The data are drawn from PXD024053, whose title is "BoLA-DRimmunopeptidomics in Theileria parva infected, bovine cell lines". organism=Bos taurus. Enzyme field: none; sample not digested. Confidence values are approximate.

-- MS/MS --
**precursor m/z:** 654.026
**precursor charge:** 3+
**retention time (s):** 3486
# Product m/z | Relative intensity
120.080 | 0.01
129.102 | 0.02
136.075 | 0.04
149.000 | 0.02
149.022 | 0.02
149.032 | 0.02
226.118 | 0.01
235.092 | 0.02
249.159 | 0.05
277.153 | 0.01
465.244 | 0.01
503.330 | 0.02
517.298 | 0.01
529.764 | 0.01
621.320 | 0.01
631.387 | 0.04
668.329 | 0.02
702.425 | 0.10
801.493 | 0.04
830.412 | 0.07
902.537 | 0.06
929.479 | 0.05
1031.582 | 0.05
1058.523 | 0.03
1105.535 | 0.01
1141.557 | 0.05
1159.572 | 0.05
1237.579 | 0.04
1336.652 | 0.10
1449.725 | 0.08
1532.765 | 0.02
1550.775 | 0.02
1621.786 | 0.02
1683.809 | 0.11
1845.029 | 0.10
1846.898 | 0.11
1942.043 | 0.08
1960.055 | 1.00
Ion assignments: y4 at 503.330, y5 at 631.387, y6 at 702.425, y7 at 801.493, y8 at 902.537, y9 at 1031.582, y16 at 1845.029, b7 at 830.412, b8 at 929.479, b8^2 at 465.244, b9 at 1058.523, b9^2 at 529.764, b10 at 1159.572, b10-H2O at 1141.557, parent at 1960.055
Sequences that fit: {"DLRSWTAVETVAQISKR": "99%"}
Chemical formula: C85H142N26O27
Calculated monoisotopic mass: 1959.0538 Da
Residues whose order the peaks leave open: L2-A7, I14-R17